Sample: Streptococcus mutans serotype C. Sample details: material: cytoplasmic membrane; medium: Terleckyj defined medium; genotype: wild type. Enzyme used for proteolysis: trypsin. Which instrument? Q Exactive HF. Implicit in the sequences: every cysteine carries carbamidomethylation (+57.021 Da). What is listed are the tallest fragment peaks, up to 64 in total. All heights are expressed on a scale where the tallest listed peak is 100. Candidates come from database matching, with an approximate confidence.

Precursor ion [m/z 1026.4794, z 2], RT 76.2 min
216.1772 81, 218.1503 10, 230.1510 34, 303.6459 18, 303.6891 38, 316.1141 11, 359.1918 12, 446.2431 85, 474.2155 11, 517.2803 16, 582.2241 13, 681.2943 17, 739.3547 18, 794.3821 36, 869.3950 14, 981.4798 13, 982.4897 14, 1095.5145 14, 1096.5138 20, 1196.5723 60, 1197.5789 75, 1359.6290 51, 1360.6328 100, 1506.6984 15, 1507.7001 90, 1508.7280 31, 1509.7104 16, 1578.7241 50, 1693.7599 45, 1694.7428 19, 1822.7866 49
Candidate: TKEDAFYTN(deam)LEFGTAGMR - 75%; alternatively TKEDAFYTNLEFGTAGMR isolated at M+1 - 5%
Organism: Streptococcus mutans
Peaks accounted for (best match):
  230.1510 b2
  316.1141 internal-EDA
  359.1918 b3
  474.2155 b4
  739.3547 y7
  981.4798 y9
  982.4897 y9 M+1
  1096.5138 y10
  1197.5789 y11
  1360.6328 y12
  1507.7001 y13
  1578.7241 y14
  1693.7599 y15
  1822.7866 y16